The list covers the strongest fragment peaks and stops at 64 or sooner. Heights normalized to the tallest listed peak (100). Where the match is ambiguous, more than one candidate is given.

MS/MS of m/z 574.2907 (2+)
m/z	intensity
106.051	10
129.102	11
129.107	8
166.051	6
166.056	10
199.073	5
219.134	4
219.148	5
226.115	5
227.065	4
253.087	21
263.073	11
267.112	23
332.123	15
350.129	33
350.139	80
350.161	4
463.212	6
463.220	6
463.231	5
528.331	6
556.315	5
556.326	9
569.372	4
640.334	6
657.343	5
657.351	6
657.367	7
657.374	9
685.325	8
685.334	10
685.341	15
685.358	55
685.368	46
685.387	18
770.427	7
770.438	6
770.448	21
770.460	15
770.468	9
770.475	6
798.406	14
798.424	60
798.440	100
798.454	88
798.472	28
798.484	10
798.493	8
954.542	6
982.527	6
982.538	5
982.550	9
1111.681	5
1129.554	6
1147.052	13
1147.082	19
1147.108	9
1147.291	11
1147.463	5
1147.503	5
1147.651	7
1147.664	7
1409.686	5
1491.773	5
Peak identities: 166.051 y1 +M(ox), 253.087 y2 +S, 350.139 y3 +P, 463.220 y4 +L, 556.315 b5, 685.358 b6 +E, 798.440 b7 +L, 982.527 b9 +PS, 332.123 y3-H2O, 657.367 a6, 770.448 a7
Leading candidate: RQASIELPSM(ox)
Certainty: secure
Molecular formula: C47H82N14O17S; Calculated monoisotopic mass: 1146.5703 Da; Bond coverage: 5 of 9; Protein: Lymphocyte-specific protein 1 (LSP1, P33241); Protein's organism: Homo sapiens; Measured neutral mass: 1146.567 Da; Order not shown by the fragments: R1-I5

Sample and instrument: Species sampled: Homo sapiens. The peptides under study were measured in the absence of a protease digestion step. The mass spectrometer was TripleTOF 5600.